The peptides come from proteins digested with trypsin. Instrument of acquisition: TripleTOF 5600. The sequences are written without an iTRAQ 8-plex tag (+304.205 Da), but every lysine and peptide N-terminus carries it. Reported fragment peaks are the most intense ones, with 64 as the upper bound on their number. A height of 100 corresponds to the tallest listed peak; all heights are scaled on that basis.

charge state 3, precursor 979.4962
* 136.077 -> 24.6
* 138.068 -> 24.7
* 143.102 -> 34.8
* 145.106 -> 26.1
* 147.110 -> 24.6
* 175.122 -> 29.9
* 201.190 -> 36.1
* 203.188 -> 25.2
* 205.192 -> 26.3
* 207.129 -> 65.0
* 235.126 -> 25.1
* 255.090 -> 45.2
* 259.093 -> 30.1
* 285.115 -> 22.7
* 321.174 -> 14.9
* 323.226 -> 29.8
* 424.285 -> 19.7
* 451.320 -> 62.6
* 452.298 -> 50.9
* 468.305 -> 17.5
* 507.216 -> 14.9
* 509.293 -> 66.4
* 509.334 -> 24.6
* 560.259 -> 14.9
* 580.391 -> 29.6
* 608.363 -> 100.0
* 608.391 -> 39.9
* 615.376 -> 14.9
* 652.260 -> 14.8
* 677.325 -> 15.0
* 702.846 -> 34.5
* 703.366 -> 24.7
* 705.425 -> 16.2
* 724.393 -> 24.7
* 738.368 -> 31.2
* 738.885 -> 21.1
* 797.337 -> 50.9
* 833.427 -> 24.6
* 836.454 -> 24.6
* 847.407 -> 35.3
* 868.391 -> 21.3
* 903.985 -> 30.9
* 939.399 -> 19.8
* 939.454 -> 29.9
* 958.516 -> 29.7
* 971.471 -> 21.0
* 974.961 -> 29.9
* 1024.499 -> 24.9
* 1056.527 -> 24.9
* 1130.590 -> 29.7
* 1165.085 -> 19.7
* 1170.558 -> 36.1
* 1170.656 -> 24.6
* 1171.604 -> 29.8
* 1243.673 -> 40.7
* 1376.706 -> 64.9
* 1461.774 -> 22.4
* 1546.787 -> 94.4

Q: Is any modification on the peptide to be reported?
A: No, none to report.

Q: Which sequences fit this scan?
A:
1) FGVPMGYGGPHAAFLATSQEYK, 0.99

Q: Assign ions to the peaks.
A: Y immonium at 136.08, a1 at 424.29, y1 at 451.32, b2 at 509.29, b3 at 608.36, b11++ at 702.85, b4 at 705.43, b12++ at 738.37, b5 at 836.45, b14++ at 847.41, b15++ at 903.99, y5 at 958.52, b18-H2O++ at 1024.50, b7 at 1056.53, y7 at 1130.59, y19++ at 1165.09, y8 at 1243.67, y10 at 1461.77, b13 at 1546.79

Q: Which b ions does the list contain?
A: b2, b3, b4, b5, b7, b11, b12, b13, b14 and b15.